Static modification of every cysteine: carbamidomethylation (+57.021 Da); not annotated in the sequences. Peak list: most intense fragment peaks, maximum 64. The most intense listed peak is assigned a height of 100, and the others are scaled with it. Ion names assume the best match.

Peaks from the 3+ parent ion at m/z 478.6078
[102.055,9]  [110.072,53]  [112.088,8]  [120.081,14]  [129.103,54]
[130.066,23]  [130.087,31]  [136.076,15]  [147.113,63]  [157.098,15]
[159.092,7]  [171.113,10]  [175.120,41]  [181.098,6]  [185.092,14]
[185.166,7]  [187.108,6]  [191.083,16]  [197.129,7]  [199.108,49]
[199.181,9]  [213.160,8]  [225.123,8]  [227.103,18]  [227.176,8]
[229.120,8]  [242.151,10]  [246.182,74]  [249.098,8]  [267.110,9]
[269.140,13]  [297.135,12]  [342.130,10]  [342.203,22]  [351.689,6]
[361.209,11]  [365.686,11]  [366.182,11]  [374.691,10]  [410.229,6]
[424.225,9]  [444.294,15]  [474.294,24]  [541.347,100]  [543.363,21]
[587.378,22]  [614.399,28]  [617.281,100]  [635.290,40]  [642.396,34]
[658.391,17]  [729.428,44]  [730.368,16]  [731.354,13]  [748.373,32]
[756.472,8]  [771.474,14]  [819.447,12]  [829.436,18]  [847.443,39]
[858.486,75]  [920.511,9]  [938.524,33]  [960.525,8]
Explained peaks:
m/z 102.06: a1
m/z 110.07: imm(H)
m/z 112.09: imm(R-17)
m/z 129.10: y1-18
m/z 130.09: y1-17
m/z 147.11: y1
m/z 185.17: int. LV-28
m/z 199.18: int. IL-28
m/z 213.16: int. LV
m/z 227.18: int. IL
m/z 229.12: int. DL
m/z 246.18: y2
m/z 249.10: b2-18
m/z 267.11: b2
m/z 342.20: int. ILD
m/z 361.21: y3
m/z 365.69: b6-18^2
m/z 366.18: b6-17^2
m/z 374.69: b6^2
m/z 424.23: b7^2
m/z 474.29: y4
m/z 587.38: y5
m/z 617.28: b5-18
m/z 635.29: b5
m/z 730.37: b6-18
m/z 731.35: b6-17
m/z 748.37: b6
m/z 819.45: a7
m/z 829.44: b7-18
m/z 847.44: b7
m/z 960.53: b8
Ranking: {"EHRPDLVILDVK": 0.99}
Chemical formula: C64H108N18O19; Intensity explained: 51%; Bonds covered: 8 of 11; Species: Streptomyces rimosus; Neutral mass: 1432.802 Da; Order not fixed by the main ion series: E1-H2, R3-D5

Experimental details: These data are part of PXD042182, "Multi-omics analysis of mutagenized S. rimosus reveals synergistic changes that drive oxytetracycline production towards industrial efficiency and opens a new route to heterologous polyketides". Sample organism: Streptomyces rimosus subsp. rimosus. The digestion used trypsin. The mass spectrometer was Q Exactive HF. Fragment peaks have been charge-reduced to 1+ wherever their charge could be determined.